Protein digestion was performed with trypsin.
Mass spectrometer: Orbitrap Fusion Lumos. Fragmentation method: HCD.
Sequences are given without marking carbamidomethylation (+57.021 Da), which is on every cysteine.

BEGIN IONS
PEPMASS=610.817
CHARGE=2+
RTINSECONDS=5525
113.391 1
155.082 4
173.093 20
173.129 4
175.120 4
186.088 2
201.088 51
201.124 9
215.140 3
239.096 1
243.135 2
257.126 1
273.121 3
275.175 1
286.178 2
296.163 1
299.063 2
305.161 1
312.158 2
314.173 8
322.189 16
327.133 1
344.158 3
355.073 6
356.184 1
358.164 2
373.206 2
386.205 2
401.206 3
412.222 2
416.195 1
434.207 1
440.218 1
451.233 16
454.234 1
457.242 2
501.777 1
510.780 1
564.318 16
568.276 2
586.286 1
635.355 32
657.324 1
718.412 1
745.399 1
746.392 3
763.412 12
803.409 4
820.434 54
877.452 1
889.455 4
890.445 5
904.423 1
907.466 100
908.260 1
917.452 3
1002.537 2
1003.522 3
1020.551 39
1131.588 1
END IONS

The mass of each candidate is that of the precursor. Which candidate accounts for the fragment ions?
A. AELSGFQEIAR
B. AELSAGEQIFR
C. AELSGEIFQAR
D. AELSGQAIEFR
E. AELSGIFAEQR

Candidate D. Matched ions (b and y): 10 for A, 10 for B, 10 for C, 16 for D and 10 for E.

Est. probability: 0.99
Fragment matches:
m/z 173.093: a2
m/z 173.129: int(LS-CO)
m/z 175.120: y1
m/z 186.088: int(GQ)
m/z 201.088: b2
m/z 201.124: int(LS)
m/z 215.140: int(EL-CO)
m/z 243.135: int(EL)
m/z 257.126: int(GQA)
m/z 273.121: int(SGQ)
m/z 286.178: a3
m/z 296.163: b3-H2O
m/z 305.161: y2-NH3
m/z 314.173: b3
m/z 322.189: y2
m/z 344.158: int(SGQA)
m/z 373.206: y6-H2O²⁺
m/z 386.205: int(LSGQ)
m/z 401.206: b4
m/z 434.207: y3-NH3
m/z 440.218: b5-H2O
m/z 451.233: y3
m/z 454.234: y8²⁺
m/z 501.777: y9-H2O²⁺
m/z 510.780: y9²⁺
m/z 564.318: y4
m/z 568.276: b6-H2O
m/z 586.286: b6
m/z 635.355: y5
m/z 657.324: b7
m/z 745.399: y6-H2O
m/z 746.392: y6-NH3
m/z 763.412: y6
m/z 803.409: y7-NH3
m/z 820.434: y7
m/z 889.455: y8-H2O
m/z 890.445: y8-NH3
m/z 907.466: y8
m/z 1002.537: y9-H2O
m/z 1003.522: y9-NH3
m/z 1020.551: y9
m/z 1131.588: y10-H2O